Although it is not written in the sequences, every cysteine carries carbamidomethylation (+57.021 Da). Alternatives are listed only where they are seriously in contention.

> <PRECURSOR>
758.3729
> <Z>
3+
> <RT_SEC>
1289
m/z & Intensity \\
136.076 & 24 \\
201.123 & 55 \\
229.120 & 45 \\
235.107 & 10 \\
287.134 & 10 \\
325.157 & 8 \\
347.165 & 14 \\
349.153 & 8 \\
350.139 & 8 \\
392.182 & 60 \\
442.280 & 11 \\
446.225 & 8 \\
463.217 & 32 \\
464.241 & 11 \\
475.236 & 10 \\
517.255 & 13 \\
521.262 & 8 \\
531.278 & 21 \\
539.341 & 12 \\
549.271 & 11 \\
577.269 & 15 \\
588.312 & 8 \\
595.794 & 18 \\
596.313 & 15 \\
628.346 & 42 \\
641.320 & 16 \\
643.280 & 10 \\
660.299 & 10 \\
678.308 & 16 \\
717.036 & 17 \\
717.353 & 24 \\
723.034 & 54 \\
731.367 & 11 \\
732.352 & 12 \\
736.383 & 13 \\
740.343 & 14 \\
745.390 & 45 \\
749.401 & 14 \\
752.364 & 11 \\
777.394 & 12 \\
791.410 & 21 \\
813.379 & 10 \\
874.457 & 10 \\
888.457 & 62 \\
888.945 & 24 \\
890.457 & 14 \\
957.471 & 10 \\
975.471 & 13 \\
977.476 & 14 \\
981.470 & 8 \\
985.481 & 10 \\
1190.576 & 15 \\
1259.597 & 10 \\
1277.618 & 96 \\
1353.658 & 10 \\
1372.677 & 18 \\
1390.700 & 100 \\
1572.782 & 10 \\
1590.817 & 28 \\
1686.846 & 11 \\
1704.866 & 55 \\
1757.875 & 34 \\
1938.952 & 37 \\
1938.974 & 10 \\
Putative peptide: DLYANTVLSGGTTMYPDIADR
Probability correct: 0.90
Modifications: none | Share of listed intensity explained: 23% | Bonds covered: 7 of 20 | Order not fixed by the main ion series: D1-L2, V7-L8, G10-R21
Peaks accounted for:
b3+ 392.18
a2+ 201.12
b2+ 229.12
b4+ 463.22
imm. Y 136.08
b6+ 678.31
b5+ 577.27
y14-NH3++ 740.34
b8+ 890.46
b9+ 977.48
parent-H2O+++ 752.36
b6-H2O+ 660.30
internal ANT 287.13

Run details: enzyme=trypsin. Instrument used: TripleTOF 5600.